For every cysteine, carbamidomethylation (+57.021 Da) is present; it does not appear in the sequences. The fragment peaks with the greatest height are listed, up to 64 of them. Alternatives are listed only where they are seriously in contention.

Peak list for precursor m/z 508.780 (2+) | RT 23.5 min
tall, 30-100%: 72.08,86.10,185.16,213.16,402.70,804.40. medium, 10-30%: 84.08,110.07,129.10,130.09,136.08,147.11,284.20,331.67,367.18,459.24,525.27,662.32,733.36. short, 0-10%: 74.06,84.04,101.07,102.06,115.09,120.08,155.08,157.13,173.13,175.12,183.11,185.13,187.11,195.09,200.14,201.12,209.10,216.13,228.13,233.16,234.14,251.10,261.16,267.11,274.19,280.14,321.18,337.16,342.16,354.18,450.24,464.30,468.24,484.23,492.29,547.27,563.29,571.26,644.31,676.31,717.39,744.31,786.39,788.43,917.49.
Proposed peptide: VIAAHGFSSK, firm
Elemental formula: C46H73N13O13 | Intensity explained: 84% | Bonds covered: 9 of 9 | From protein: UDP-GalNAc:beta-1,3-N-acetylgalactosaminyltransferase 1 (B3GALNT1, O75752) | Location: 305-314 | Organism: Homo sapiens | Measured neutral mass: 1015.545 Da | Order not shown by the fragments: none
Interpreted peaks:
| m/z | ion |
|---|---|
| 185.16 | a2 |
| 86.10 | imm L/I |
| 804.40 | y8 |
| 72.08 | imm V |
| 213.16 | b2 |
| 402.70 | y8++ |
| 110.07 | imm H |
| 129.10 | y1-H2O |
| 525.27 | y5 |
| 662.32 | y6 |
| 459.24 | y9++ |
| 331.67 | y6++ |
| 84.08 | imm K-NH3 |
| 147.11 | y1 |
| 733.36 | y7 |
| 284.20 | b3 |
| 367.18 | y7++ |
| 130.09 | y1-NH3 |
| 120.08 | imm F |
| 786.39 | y8-H2O |
| 280.14 | int AAH |
| 337.16 | int AAHG |
| 234.14 | y2 |
| 468.24 | y4 |
| 321.18 | y3 |
| 185.13 | int IA |
| 216.13 | y2-H2O |
| 464.30 | a5 |
| 209.10 | int AH |
| 342.16 | int HGF |
| 195.09 | int HG |
| 492.29 | b5 |
| 644.31 | y6-H2O |
| 157.13 | int IA-CO |

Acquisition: Sample species: Homo sapiens. The sample: material: serum antibodies; clinical group: pemphigus; extract: desmoglein affinity-purified (bound) fraction; method: LC-MS/MS, Q Exactive Plus. Digestion protease: trypsin. These are HCD spectra.